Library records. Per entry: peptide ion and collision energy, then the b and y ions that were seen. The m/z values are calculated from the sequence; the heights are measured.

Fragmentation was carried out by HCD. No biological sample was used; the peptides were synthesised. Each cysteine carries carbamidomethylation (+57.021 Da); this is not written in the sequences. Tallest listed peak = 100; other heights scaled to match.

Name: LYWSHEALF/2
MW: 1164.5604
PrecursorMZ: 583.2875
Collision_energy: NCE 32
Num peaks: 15
166.086 100 y_1+
277.155 25 b_2+
279.170 18 y_2+
344.166 1 b_5++
408.687 8 b_6++
444.206 5 b_7++
463.234 2 b_3+
550.266 2 b_4+
616.309 19 y_5+
687.325 7 b_5+
816.367 30 b_6+
887.405 85 b_7+
889.420 30 y_7+
1000.489 17 b_8+
1052.484 10 y_8+

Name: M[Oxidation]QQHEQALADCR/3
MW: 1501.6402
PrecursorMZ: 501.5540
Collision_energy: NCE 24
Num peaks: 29
175.119 1 y_1+
261.110 6 y_4++
276.101 8 b_2+
317.652 13 y_5++
335.150 54 y_2+
335.634 6 b_5++
353.171 2 y_6++
399.664 39 b_6++
404.160 3 b_3+
417.200 1 y_7++
435.182 53 b_7++
450.177 27 y_3+
481.722 1 y_8++
491.724 12 b_8++
521.214 100 y_4+
527.243 3 b_9++
541.219 5 b_4+
550.251 11 y_9++
584.756 5 b_10++
614.280 13 y_10++
634.298 43 y_5+
670.261 3 b_5+
678.310 5 y_11++
705.335 28 y_6+
798.320 6 b_6+
833.393 4 y_7+
869.357 24 b_7+
962.436 1 y_8+
982.441 2 b_8+

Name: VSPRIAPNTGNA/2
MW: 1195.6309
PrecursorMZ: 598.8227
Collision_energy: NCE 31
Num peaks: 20
187.108 24 b_2+
204.098 16 y_2+
261.119 7 y_3+
362.167 6 y_4+
418.243 4 b_8++
440.262 8 b_4+
468.767 9 b_9++
497.277 12 b_10++
505.773 8 y_10++
553.346 13 b_5+
554.299 3 b_11++
573.263 67 y_6+
624.383 100 b_6+
644.300 6 y_7+
721.436 3 b_7+
835.478 22 b_8+
936.526 13 b_9+
993.548 29 b_10+
1010.538 19 y_10+
1097.570 3 y_11+

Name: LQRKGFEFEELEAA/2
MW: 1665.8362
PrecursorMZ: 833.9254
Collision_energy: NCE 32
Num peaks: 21
161.092 22 y_2+
242.150 20 b_2+
290.135 6 y_3+
398.251 22 b_3+
403.219 4 y_4+
430.243 8 b_7++
503.777 12 b_8++
526.346 11 b_4+
568.298 30 b_9++
583.367 5 b_5+
632.820 100 b_10++
689.362 59 b_11++
730.436 13 b_6+
753.883 44 b_12++
789.402 25 b_13++
859.478 33 b_7+
1006.547 22 b_8+
1135.589 26 b_9+
1264.632 40 b_10+
1377.716 9 b_11+
1506.759 5 b_12+

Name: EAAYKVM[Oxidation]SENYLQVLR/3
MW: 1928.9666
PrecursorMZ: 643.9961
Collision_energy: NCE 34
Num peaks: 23
175.119 30 y_1+
201.087 13 b_2+
272.124 4 b_3+
288.203 16 y_2+
314.711 3 y_5++
387.271 35 y_3+
396.242 1 y_6++
435.187 1 b_4+
515.330 100 y_4+
563.282 4 b_5+
628.414 83 y_5+
651.787 1 b_11++
662.351 2 b_6+
748.401 10 y_12++
809.386 1 b_7+
829.932 5 y_13++
865.451 4 y_14++
905.520 39 y_7+
1034.563 5 y_8+
1121.595 16 y_9+
1139.504 1 b_10+
1268.630 5 y_10+
1367.699 5 y_11+

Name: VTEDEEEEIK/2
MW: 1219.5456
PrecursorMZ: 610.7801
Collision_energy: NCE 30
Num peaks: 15
147.113 16 y_1+
201.123 53 b_2+
260.197 15 y_2+
330.166 1 b_3+
389.239 9 y_3+
445.193 4 b_4+
510.722 1 y_8++
518.282 13 y_4+
561.246 16 y_9++
647.325 16 y_5+
776.367 20 y_6+
832.321 1 b_7+
891.394 63 y_7+
1020.437 100 y_8+
1121.484 55 y_9+

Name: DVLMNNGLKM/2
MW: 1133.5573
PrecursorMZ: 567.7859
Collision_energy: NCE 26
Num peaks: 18
150.058 15 y_1+
215.103 73 b_2+
278.153 23 y_2+
328.187 37 b_3+
391.237 3 y_3+
404.196 1 y_7++
448.259 5 y_4+
459.227 4 b_4+
460.738 56 y_8++
510.272 2 y_9++
562.302 9 y_5+
676.345 44 y_6+
687.313 2 b_6+
744.334 3 b_7+
807.385 77 y_7+
857.419 4 b_8+
920.469 100 y_8+
985.514 1 b_9+

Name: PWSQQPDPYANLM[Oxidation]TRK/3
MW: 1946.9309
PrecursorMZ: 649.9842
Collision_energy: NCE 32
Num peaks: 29
147.113 32 y_1+
284.139 58 b_2+
303.214 5 y_2+
332.694 3 y_5++
371.171 19 b_3+
389.716 6 y_6++
404.262 10 y_3+
425.234 8 y_7++
499.230 26 b_4+
506.766 5 y_8++
551.297 21 y_4+
555.292 100 y_9++
612.806 6 y_10++
627.289 69 b_5+
661.332 42 y_11++
664.381 15 y_5+
724.341 5 b_6+
725.361 3 y_12++
778.424 45 y_6+
789.391 6 y_13++
832.907 21 y_14++
839.368 61 b_7+
849.461 45 y_7+
925.946 5 y_15++
1012.524 18 y_8+
1099.484 3 b_9+
1109.577 48 y_9+
1224.604 5 y_10+
1321.657 19 y_11+

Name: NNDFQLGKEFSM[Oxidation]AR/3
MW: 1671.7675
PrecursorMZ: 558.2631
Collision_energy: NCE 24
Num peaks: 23
175.119 2 y_1+
229.093 25 b_2+
240.615 2 y_4++
246.156 2 y_2+
314.150 5 y_5++
344.120 10 b_3+
393.191 4 y_3+
442.718 7 y_7++
471.229 54 y_8++
480.223 24 y_4+
491.188 3 b_4+
523.749 3 b_9++
527.771 45 y_9++
591.800 28 y_10++
619.247 2 b_5+
627.292 16 y_5+
665.335 60 y_11++
722.848 100 y_12++
732.331 2 b_6+
756.334 13 y_6+
779.870 32 y_13++
941.451 3 y_8+
1054.535 2 y_9+

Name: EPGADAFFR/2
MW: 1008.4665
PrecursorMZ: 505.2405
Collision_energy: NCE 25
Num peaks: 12
175.119 13 y_1+
227.103 1 b_2+
322.187 37 y_2+
328.164 1 y_5++
363.682 2 y_6++
392.193 6 y_7++
440.719 14 y_8++
469.256 45 y_3+
540.293 63 y_4+
655.320 100 y_5+
726.357 5 y_6+
783.378 47 y_7+

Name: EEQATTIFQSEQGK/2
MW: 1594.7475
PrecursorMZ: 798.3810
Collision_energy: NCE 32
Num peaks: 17
147.113 4 y_1+
204.134 17 y_2+
259.092 12 b_2+
332.193 23 y_3+
387.151 24 b_3+
458.188 11 b_4+
461.235 14 y_4+
548.267 51 y_5+
559.236 3 b_5+
676.326 26 y_6+
773.368 2 b_7+
823.394 100 y_7+
936.479 38 y_8+
1037.526 50 y_9+
1138.574 51 y_10+
1209.611 29 y_11+
1337.670 5 y_12+